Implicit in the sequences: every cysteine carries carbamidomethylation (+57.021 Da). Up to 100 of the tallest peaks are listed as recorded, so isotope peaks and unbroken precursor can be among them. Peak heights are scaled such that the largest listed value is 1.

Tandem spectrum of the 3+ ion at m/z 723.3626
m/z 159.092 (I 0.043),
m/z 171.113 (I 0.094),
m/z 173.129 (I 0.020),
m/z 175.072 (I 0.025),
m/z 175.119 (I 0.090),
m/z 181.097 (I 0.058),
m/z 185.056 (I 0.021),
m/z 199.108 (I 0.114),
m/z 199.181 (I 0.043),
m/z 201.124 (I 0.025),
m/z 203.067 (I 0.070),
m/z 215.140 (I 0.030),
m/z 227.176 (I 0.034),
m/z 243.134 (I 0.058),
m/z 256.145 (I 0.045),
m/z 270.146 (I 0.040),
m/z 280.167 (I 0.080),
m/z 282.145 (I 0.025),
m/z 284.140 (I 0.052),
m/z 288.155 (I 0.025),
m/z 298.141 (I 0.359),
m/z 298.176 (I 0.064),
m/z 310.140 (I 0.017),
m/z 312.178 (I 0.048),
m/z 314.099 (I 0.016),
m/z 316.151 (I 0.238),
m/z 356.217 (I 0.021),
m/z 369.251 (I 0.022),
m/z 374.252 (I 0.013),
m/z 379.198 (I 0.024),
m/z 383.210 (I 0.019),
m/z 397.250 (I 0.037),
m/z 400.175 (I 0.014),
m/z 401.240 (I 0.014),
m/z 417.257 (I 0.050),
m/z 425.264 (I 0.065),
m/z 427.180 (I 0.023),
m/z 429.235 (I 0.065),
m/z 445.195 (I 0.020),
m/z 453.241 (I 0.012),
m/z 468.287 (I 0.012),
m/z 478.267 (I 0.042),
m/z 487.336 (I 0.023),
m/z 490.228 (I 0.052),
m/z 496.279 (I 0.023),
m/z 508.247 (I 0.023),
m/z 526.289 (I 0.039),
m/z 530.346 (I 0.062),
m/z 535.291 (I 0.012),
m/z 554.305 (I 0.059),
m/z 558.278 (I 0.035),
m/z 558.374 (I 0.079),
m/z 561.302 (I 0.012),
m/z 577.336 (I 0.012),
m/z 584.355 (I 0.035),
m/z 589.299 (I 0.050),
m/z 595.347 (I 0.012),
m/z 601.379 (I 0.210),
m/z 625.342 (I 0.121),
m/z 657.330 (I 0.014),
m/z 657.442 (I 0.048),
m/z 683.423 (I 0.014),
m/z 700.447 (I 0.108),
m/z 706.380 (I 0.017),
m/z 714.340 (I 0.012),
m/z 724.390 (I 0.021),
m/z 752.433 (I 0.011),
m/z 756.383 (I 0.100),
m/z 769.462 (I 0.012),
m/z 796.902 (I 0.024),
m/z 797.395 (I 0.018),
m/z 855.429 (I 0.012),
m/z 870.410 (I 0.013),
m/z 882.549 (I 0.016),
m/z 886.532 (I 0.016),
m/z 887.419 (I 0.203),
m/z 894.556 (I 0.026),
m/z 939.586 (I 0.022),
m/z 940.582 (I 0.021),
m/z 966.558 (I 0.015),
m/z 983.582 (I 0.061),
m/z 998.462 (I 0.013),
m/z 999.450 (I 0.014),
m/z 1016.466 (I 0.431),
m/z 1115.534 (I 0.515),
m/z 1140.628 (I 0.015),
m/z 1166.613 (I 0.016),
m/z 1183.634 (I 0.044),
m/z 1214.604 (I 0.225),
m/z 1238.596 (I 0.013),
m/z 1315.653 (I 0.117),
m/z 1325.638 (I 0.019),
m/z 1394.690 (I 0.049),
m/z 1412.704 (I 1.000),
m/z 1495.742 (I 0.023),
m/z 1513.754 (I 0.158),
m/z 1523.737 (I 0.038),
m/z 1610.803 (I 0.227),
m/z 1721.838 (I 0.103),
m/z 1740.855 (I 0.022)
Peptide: DSLLEPTPTVVEMMAELHR 0.99
PTMs: none
Elemental formula: C93H154N24O31S2
Monoisotopic mass: 2167.0653 Da
Mass error: +0.3 ppm
Intensity explained: 75%
Precursor neutral mass: 2167.066 Da
Peaks accounted for: 171.113 int. PT-CO | 173.129 int. SL-CO | 175.072 a2 | 175.119 y1 | 181.097 int. PT-H2O | 185.056 b2-H2O | 199.108 int. PT | 199.181 int. LL-CO | 201.124 int. SL | 203.067 b2 | 215.140 int. LE-CO | 227.176 int. LL | 243.134 int. LE | 280.167 int. PTV-H2O | 288.155 a3 | 298.141 b3-H2O | 298.176 int. PTV | 312.178 y2 | 316.151 b3 | 356.217 int. LLE | 401.240 a4 | 425.264 y3 | 429.235 b4 | 496.279 int. PTPTV | 526.289 int. PTVVE | 554.305 y4 | 558.278 b5 | 595.347 int. PTPTVV | 625.342 y5 | 657.330 int. PTVVEM | 756.383 b7 | 796.902 y14-H2O++ | 887.419 y7 | 998.462 y8-H2O | 1016.466 y8 | 1115.534 y9 | 1214.604 y10 | 1315.653 y11 | 1394.690 b13-H2O | 1412.704 b13 | 1495.742 y13-H2O | 1513.754 y13 | 1610.803 y14 | 1721.838 y15-H2O

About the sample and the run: Species sampled: Enterobacter cloacae. Sample conditions: strain: ATCC 23355; material: cell lysate; extract: streptavidin enrichment of click-labelled proteins. The proteins were cleaved with trypsin. Spectrometer: Q Exactive Plus. Peaks come from MaxQuant's processed lists, in which most multiply charged fragments are given as 1+.